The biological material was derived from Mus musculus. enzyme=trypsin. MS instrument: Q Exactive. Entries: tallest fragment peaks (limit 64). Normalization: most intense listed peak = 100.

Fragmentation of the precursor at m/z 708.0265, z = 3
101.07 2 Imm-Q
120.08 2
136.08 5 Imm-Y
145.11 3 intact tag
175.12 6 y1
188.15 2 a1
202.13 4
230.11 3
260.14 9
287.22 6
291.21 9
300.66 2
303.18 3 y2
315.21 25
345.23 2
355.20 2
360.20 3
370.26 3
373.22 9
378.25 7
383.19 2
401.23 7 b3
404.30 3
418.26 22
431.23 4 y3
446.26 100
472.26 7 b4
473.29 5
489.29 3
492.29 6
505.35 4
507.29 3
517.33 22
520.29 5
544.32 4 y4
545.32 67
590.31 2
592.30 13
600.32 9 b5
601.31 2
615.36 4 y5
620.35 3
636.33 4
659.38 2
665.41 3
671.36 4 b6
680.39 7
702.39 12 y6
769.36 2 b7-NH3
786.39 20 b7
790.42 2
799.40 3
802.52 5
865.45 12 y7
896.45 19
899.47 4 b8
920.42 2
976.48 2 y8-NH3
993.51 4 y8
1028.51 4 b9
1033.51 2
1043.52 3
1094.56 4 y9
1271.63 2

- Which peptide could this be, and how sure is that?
  [iTRAQ4plex]-AGQAQADLETQYSALQQR
Confidence: very strong
Not ruled out: none found

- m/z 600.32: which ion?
  mz=600.32; ion=b5; description=the first 5 residues (AGQAQ), charge 1+